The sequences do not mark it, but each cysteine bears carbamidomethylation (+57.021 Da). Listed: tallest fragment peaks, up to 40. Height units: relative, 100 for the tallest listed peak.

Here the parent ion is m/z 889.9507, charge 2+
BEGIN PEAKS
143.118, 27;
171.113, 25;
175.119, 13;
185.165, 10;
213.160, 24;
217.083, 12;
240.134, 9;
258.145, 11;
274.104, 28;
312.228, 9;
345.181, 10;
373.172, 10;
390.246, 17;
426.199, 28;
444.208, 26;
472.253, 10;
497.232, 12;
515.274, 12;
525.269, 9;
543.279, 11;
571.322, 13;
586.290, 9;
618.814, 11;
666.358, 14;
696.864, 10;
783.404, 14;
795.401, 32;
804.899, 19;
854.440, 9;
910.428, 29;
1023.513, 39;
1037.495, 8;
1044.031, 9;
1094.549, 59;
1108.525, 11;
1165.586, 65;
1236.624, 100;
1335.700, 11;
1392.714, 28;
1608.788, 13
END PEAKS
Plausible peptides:
#1 AVSEGVAAALDEFESRK [99%]
Calculated mass: 1777.8846 Da
Mass error: +1.2 ppm
Cleavages seen: 13 of 16
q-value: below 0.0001
Species: Frankia alni
Assigned peaks:
m/z 1236.624: y11
m/z 1165.586: y10
m/z 1094.549: y9
m/z 1023.513: y8
m/z 795.401: y6
m/z 910.428: y7
m/z 426.199: b5-H2O
m/z 274.104: int. SEG
m/z 1392.714: y13
m/z 143.118: a2
m/z 444.208: b5
m/z 171.113: b2
m/z 804.899: y15²⁺
m/z 390.246: y3
m/z 666.358: y5
m/z 1608.788: y15
m/z 217.083: int. SE
m/z 258.145: b3
m/z 543.279: b6
m/z 618.814: y11²⁺
m/z 1335.700: y12
m/z 373.172: int. VSEG
m/z 696.864: y13²⁺
m/z 240.134: b3-H2O
m/z 525.269: b6-H2O
m/z 854.440: y16²⁺

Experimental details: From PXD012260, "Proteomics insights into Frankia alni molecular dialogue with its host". Sample origin: Frankia alni ACN14a. Conditions of this sample: strain: ACN14a. For digestion, trypsin was used. What were the spectra measured on? Q Exactive.